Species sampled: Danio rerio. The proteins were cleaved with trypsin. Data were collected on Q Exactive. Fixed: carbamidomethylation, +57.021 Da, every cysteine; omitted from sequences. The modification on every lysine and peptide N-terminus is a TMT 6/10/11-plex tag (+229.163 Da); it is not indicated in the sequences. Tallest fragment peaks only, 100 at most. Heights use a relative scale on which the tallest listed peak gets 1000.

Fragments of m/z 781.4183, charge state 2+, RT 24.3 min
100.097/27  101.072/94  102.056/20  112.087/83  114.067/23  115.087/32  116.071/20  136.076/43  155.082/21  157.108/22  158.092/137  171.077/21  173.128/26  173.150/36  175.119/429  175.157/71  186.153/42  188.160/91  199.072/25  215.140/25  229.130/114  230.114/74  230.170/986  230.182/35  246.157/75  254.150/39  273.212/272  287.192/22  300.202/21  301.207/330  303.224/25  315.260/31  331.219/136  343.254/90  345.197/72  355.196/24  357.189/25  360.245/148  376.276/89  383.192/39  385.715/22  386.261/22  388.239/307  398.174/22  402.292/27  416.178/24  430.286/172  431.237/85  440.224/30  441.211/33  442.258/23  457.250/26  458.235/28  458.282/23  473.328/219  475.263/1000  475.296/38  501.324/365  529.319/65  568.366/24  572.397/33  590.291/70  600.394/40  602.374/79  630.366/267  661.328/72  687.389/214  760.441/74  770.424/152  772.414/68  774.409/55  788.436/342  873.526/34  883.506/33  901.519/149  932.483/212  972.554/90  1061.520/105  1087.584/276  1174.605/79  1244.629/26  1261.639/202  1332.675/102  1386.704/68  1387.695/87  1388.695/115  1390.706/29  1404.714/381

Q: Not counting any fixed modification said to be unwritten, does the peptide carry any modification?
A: No, nothing to report.

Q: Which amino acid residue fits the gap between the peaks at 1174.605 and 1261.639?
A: With a residue mass of 87.032, serine (S) matches the gap of 87.034.

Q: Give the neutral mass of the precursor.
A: 1560.822 Da = 2 × (m/z − 1.00728).

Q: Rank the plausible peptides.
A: ASLEGTLADTQAR
Est. probability: 99%

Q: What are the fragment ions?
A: 101.072 = Imm-Q, 102.056 = Imm-E, 112.087 = Imm-R-17, 157.108 = y1-18, 158.092 = y1-17, 175.119 = y1, 215.140 = internal-TL, 229.130 = y2-17, 230.114 = internal-TQ, 230.170 = cleaved tag, 246.157 = y2, 273.212 = a1, 301.207 = b1, 357.189 = y3-17, 360.245 = a2, 388.239 = b2, 416.178 = internal-ADTQ, 457.250 = y4-18, 458.235 = y4-17, 473.328 = a3, 475.263 = y4, 501.324 = b3, 590.291 = y5, 602.374 = a4, 630.366 = b4, 661.328 = y6, 687.389 = b5, 760.441 = a6, 770.424 = b6-18, 772.414 = p-18^2, 774.409 = y7, 788.436 = b6, 873.526 = a7, 883.506 = b7-18, 901.519 = b7, 932.483 = y9, 972.554 = b8, 1061.520 = y10, 1087.584 = b9, 1174.605 = y11, 1261.639 = y12

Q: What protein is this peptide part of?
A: Keratin 91 (krt91, Q6DHB6), residues 341 to 353 (not unique: other genes encoding it, 4).

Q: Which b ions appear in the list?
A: b1, b2, b3, b4, b5, b6, b7, b8 and b9.

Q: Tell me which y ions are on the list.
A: y1, y2, y4, y5, y6, y7, y9, y10, y11 and y12.

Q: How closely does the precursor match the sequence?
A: We calculate m/z 781.4228, so the error is -5.8 ppm.